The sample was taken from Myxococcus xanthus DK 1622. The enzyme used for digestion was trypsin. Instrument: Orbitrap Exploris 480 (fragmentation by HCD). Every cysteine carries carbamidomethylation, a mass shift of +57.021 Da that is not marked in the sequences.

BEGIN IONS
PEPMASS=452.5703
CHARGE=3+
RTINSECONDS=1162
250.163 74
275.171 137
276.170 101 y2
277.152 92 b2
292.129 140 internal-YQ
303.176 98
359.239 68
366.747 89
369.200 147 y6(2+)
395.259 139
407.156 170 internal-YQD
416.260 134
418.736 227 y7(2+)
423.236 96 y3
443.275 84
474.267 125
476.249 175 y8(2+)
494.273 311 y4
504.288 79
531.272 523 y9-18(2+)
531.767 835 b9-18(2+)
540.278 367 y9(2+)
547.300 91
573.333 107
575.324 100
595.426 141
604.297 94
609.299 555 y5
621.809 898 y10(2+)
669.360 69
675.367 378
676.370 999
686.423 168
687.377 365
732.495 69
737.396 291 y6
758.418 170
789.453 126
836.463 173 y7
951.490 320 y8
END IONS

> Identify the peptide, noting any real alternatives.
LYQDVKDAFTR [0.99]